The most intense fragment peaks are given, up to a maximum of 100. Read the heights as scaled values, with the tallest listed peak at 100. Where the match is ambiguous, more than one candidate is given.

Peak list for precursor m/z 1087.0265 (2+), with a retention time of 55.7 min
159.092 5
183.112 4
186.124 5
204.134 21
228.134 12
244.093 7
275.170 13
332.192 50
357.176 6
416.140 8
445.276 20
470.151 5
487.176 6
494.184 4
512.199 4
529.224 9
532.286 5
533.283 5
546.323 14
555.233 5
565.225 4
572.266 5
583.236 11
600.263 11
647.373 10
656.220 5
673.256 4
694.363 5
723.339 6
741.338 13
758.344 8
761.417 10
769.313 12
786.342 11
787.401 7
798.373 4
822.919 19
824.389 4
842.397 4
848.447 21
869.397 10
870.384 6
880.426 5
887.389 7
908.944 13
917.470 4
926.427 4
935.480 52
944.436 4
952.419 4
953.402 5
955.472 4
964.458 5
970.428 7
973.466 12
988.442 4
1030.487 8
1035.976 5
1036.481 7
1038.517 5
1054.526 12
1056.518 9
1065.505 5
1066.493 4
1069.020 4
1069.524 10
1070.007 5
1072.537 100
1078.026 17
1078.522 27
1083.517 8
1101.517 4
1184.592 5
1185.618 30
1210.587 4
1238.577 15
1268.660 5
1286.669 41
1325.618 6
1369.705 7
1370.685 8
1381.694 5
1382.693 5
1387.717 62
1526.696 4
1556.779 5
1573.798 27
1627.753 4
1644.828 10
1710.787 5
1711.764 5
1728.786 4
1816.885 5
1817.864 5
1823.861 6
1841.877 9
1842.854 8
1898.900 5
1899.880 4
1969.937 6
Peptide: LNEGDAWTTIHSSNTTLGAGK
Estimated probability: 99%
Other possibilities: none close
PTMs: none | Molecular formula: C92H145N27O34 | Monoisotopic mass: 2172.0447 Da | Explained intensity: 81% | Backbone bonds with an ion: 19 of 20 | Protein: Uncharacterized protein (PBR_2752, D8DZ39) | Protein's organism: Segatella baroniae | Neutral mass: 2172.038 Da | Residues whose order the peaks leave open: G20-K21
Identified fragments:
204.134,y_2
275.170,y_3
332.192,y_4
445.276,y_5
546.323,y_6
647.373,y_7
761.417,y_8
848.447,y_9
935.480,y_10
1072.537,y_11
1185.618,y_12
1286.669,y_13
1387.717,y_14
694.363,y_14++
1573.798,y_15
787.401,y_15++
1644.828,y_16
822.919,y_16++
880.426,y_17++
1816.885,y_18
908.944,y_18++
973.466,y_19++
1030.487,y_20++
228.134,b_2
357.176,b_3
529.224,b_5
600.263,b_6
786.342,b_7
887.389,b_8
988.442,b_9
1101.517,b_10
1238.577,b_11
1325.618,b_12
1526.696,b_14
1728.786,b_16
1841.877,b_17
1898.900,b_18
1969.937,b_19
186.124,y_2-H2O
917.470,y_10-H2O
1054.526,y_11-H2O
1268.660,y_13-H2O
1369.705,y_14-H2O
1370.685,y_14-NH3
1556.779,y_15-NH3
964.458,y_19-H2O++
512.199,b_5-NH3
583.236,b_6-NH3
769.313,b_7-NH3
970.428,b_9-H2O
1083.517,b_10-H2O
1710.787,b_16-H2O
1711.764,b_16-NH3
1823.861,b_17-H2O
572.266,a_6
758.344,a_7
1210.587,a_11
1078.026,prec-H2O++
1078.522,prec-NH3++
244.093,int NE
416.140,int NEGD
159.092,imm(W)

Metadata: The specimen is from Segatella baroniae B14. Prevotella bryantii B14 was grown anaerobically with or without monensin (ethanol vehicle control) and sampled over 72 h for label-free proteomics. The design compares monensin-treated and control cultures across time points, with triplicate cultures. Proteolysis was carried out with trypsin. Mass spectrometer Q Exactive HF, fragmentation HCD.